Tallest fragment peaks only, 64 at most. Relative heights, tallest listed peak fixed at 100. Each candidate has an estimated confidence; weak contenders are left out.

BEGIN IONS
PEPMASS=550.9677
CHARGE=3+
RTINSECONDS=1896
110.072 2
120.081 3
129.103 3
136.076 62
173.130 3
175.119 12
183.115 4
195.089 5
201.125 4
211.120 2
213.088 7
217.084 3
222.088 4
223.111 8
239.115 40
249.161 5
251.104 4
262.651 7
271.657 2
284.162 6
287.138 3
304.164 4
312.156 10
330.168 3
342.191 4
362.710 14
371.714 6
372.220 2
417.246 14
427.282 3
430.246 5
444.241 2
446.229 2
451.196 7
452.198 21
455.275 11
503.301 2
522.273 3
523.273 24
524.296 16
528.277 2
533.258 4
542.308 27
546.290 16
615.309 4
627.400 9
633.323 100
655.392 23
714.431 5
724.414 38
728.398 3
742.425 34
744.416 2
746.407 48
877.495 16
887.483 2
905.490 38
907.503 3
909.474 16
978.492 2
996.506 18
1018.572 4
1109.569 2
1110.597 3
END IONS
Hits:
1. RANLSLSYLSEIER - very high, 99%
PTMs: none | Formula: C71H119N21O24 | Calculated monoisotopic mass: 1649.8737 Da | Bonds covered: 11 of 13 | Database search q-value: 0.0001 | Measured neutral mass: 1649.881 Da
Peaks accounted for: 136.076 = imm Y | 173.130 = int. LS-CO | 175.119 = y1+ | 183.115 = int. LS-H2O | 201.125 = int. LS | 211.120 = b2-NH3+ | 217.084 = int. SE | 223.111 = int. SY-CO | 251.104 = int. SY | 262.651 = b5-H2O++ | 271.657 = b5++ | 287.138 = y2-NH3+ | 304.164 = y2+ | 312.156 = int. LSE-H2O | 330.168 = int. LSE | 342.191 = b3+ | 362.710 = b7-H2O++ | 371.714 = b7++ | 417.246 = y3+ | 427.282 = a4+ | 444.241 = b8-H2O++ | 446.229 = y7-H2O++ | 455.275 = b4+ | 524.296 = b5-H2O+ | 528.277 = y4-H2O+ | 542.308 = b5+ | 546.290 = y4+ | 615.309 = y5-H2O+ | 627.400 = a6+ | 633.323 = y5+ | 655.392 = b6+ | 714.431 = a7+ | 724.414 = b7-H2O+ | 728.398 = y6-H2O+ | 742.425 = b7+ | 746.407 = y6+ | 877.495 = a8+ | 887.483 = b8-H2O+ | 905.490 = b8+ | 909.474 = y7+ | 978.492 = y8-H2O+ | 996.506 = y8+ | 1018.572 = b9+

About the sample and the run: The analysed material came from Desulfofundulus sp. TPOSR. Digested with trypsin. Setup: Orbitrap Exploris 480, HCD.